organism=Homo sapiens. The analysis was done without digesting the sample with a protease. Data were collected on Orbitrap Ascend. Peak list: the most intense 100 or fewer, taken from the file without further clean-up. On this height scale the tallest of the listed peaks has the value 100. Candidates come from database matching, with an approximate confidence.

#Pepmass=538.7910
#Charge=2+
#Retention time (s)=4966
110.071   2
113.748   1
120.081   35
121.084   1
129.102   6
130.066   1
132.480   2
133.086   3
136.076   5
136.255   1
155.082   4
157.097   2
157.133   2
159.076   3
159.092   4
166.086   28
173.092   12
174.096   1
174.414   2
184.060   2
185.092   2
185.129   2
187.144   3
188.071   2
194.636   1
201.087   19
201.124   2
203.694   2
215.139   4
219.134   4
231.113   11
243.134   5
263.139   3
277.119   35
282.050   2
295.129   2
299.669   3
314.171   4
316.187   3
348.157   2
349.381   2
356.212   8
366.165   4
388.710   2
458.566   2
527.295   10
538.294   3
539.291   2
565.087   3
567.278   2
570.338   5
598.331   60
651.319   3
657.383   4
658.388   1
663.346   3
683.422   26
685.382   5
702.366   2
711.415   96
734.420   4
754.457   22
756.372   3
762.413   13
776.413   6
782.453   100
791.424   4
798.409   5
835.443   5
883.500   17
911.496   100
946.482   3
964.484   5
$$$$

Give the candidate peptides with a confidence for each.
REQLAIAEF (confidence 99%)

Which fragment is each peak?
| m/z | ion |
|---|---|
| 120.081 | immonium F |
| 121.084 | immonium F 13C |
| 157.133 | internal-LA-28 |
| 166.086 | y1 |
| 173.092 | internal-AE-28 |
| 174.096 | internal-AE-28 13C |
| 185.129 | internal-LA |
| 201.087 | internal-AE |
| 277.119 | y2-18 |
| 295.129 | y2 |
| 299.669 | b5^2+ |
| 314.171 | internal-IAE |
| 348.157 | y3-18 |
| 356.212 | b6^2+ |
| 366.165 | y3 |
| 527.295 | b4 |
| 570.338 | a5 |
| 598.331 | b5 |
| 683.422 | a6 |
| 711.415 | b6 |
| 754.457 | a7 |
| 782.453 | b7 |
| 791.424 | y7 |
| 883.500 | a8 |
| 911.496 | b8 |

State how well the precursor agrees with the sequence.
The error is +1.1 ppm, given a calculated m/z of 538.7904.